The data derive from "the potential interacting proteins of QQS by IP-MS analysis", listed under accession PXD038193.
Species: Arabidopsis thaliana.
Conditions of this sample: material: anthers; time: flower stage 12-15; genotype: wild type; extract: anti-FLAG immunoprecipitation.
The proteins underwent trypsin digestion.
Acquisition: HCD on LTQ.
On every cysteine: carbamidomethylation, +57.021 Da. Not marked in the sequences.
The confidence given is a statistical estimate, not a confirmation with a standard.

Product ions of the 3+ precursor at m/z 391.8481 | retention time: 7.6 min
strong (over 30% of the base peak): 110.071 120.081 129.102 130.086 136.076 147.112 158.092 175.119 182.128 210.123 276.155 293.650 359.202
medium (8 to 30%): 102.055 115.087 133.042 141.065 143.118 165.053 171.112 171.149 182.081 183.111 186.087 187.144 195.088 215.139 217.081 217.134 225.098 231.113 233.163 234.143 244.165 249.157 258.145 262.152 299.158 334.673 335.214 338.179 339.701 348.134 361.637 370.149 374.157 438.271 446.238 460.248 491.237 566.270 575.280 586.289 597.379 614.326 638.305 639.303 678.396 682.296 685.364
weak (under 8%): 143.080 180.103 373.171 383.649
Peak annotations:
  102.055 imm E
  110.071 imm H
  133.042 imm C(cam)
  158.092 y1-NH3
  175.119 y1
  180.103 y3 2+
  262.152 y2
  359.202 y3
  446.238 y4
  575.280 y5
Possible peptides:
#1 TSHLCESPSR (70%)